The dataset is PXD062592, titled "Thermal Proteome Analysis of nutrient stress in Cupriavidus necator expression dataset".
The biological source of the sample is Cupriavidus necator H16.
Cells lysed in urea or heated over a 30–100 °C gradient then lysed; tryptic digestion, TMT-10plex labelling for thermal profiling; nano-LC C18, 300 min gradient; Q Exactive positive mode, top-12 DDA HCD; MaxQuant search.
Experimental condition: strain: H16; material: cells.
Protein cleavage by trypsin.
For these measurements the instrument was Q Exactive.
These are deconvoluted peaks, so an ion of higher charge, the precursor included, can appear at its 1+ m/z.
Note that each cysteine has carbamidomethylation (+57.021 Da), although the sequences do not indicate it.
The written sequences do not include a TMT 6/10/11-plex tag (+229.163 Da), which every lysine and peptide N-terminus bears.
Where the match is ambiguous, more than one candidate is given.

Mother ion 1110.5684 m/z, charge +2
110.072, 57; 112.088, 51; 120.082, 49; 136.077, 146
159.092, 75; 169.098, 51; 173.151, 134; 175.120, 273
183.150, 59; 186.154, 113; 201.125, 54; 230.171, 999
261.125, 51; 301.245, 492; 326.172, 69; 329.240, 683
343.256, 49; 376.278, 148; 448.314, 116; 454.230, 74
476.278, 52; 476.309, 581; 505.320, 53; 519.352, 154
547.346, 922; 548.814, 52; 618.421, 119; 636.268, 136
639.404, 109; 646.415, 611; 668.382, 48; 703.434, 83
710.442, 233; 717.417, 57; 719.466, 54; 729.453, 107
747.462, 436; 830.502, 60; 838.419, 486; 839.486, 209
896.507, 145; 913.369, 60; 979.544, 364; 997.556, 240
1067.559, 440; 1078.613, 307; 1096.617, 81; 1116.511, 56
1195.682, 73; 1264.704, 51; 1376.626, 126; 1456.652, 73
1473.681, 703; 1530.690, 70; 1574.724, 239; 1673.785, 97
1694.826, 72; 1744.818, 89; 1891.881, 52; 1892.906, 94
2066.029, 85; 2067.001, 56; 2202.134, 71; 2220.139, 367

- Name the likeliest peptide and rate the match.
  - VFAVTPPYYDYNWTVR (confidence 0.99)

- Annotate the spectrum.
  112.088	imm R-NH3
120.082	imm F
136.077	imm Y
159.092	imm W
175.120	y1
201.125	int VT
230.171	cleaved tag
261.125	int PY
301.245	a1
329.240	b1
448.314	a2
476.309	b2
519.352	a3
547.346	b3
618.421	a4
636.268	int PPYYD
646.415	b4
719.466	a5
729.453	b5-H2O
747.462	b5
838.419	y6
1116.511	y8
1376.626	y10
1456.652	y11-NH3
1473.681	y11
1574.724	y12
1673.785	y13
1744.818	y14
1891.881	y15
2220.139	prec

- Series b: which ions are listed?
  b1, b2, b3, b4 and b5.

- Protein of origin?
  Selenate ABC transporter substrate-binding protein (E6A55_20595, A0AAE6DIA4), residues 209 to 224; the same sequence is also encoded elsewhere (other genes: 1).

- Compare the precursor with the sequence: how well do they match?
  The expected m/z is 1110.5700, making the error -1.4 ppm.